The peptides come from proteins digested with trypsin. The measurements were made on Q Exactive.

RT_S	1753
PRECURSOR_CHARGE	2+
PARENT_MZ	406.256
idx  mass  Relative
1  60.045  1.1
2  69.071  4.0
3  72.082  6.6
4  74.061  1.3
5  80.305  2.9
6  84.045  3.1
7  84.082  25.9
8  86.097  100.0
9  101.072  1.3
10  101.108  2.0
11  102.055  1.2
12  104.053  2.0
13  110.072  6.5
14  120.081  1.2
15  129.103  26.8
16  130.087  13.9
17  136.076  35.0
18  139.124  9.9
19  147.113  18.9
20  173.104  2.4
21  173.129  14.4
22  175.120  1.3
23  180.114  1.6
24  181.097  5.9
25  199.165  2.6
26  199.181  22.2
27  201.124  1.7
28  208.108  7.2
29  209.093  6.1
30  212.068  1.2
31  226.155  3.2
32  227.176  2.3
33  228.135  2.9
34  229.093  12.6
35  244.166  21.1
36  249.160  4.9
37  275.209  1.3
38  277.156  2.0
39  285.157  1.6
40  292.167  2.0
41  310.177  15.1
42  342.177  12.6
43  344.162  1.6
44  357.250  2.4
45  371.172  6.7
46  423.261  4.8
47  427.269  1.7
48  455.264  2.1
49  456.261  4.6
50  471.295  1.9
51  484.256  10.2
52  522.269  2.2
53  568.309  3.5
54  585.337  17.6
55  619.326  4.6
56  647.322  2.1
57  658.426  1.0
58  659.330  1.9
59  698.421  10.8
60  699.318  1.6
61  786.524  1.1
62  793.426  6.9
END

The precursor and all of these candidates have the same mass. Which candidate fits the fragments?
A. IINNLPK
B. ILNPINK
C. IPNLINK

The answer is IINNLPK, option A.

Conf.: very high, 99%
Peak assignments: 147.113 (y1); 244.166 (y2); 357.250 (y3); 471.295 (y4); 585.337 (y5); 698.421 (y6); 227.176 (b2); 455.264 (b4); 129.103 (y1-H2O); 130.087 (y1-NH3); 226.155 (y2-H2O); 568.309 (y5-NH3); 199.181 (a2); 427.269 (a4); 228.135 (internal IN); 229.093 (internal NN); 342.177 (internal INN); 84.082 (imm. K-NH3); 86.097 (imm. L/I); 101.108 (imm. K)